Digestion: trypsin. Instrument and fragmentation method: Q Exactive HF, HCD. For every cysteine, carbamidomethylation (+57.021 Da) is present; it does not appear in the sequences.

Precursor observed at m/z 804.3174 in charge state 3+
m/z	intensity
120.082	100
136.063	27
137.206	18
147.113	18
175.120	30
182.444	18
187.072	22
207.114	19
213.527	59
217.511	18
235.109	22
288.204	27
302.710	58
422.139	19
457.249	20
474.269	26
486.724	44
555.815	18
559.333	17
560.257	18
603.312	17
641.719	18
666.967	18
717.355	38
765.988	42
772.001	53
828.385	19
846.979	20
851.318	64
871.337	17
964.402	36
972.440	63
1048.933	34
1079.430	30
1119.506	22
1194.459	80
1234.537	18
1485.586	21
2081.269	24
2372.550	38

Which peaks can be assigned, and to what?
120.08 (immonium F); 1194.46 (b10+); 851.32 (b7+); 972.44 (y9-H3PO4+); 486.72 (y9-H3PO4++); 717.36 (y6+); 964.40 (b8+); 1079.43 (b9+); 175.12 (y1+); 288.20 (y2+); 474.27 (y4+); 187.07 (internal-EG); 1119.51 (y10-H3PO4+); 828.39 (y7-H2O+); 1234.54 (y11-H3PO4+); 560.26 (y10-H3PO4++); 603.31 (y5+)

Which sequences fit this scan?
DSDRDDFLDDFGS[Phospho]ENEGELR [almost certain]

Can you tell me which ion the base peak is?
The identity of the m/z 120.082 peak is immonium F: the immonium ion of phenylalanine.

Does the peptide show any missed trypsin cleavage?
After R4; 1 in total.

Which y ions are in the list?
y1, y2, y4, y5 and y6.

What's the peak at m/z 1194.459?
Ion: b10+. m/z: 1194.459. Corresponds to the first 10 residues (DSDRDDFLDD), charge 1+.